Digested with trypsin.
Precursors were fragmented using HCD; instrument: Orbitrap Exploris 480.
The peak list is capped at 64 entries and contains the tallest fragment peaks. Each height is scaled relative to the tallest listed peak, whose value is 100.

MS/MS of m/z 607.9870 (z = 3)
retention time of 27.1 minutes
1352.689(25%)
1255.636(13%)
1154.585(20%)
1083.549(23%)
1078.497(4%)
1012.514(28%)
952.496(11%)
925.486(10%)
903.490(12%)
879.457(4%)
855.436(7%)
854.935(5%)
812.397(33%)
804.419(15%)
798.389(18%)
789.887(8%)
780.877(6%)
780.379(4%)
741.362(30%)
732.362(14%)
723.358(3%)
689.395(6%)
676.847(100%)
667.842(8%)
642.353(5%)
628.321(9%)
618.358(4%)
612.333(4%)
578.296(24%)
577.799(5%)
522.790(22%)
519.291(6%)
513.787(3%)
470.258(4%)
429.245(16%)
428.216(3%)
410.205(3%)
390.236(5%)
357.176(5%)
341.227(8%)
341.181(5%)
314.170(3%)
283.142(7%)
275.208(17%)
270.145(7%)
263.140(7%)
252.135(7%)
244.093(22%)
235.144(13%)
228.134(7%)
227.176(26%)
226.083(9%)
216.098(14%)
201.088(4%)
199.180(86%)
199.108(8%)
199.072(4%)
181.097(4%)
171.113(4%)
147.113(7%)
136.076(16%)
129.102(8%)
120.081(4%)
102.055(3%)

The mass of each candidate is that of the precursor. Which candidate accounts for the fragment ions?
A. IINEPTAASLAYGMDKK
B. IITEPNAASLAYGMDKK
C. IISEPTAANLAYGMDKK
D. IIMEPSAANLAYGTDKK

Option A.

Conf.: 0.99
Annotated peaks: 676.85 = y13(2+) | 199.18 = a2 | 812.40 = y7 | 741.36 = y6 | 1012.51 = y9 | 227.18 = b2 | 1352.69 = y13 | 578.30 = y5 | 1083.55 = y10 | 244.09 = internal-NE | 1154.59 = y11 | 798.39 = y15(2+) | 275.21 = y2 | 136.08 = Y immonium | 732.36 = y14-H2O(2+) | 216.10 = internal-NE-CO | 1255.64 = y12 | 925.49 = y8 | 628.32 = y12(2+) | 226.08 = internal-NE-H2O | 129.10 = y1-H2O | 667.84 = y13-H2O(2+) | 199.11 = internal-PT | 228.13 = internal-IN | 252.14 = y4-H2O(2+) | 147.11 = y1 | 270.15 = internal-PTA | 855.44 = y16(2+)+i | 341.18 = internal-PTAA | 854.94 = y16(2+) | 357.18 = internal-INE | 390.24 = y3 | 577.80 = y11(2+) | 171.11 = internal-PT-CO | 470.26 = b4 | 181.10 = internal-PT-H2O | 879.46 = b9-H2O | 428.22 = internal-PTAAS | 102.06 = E immonium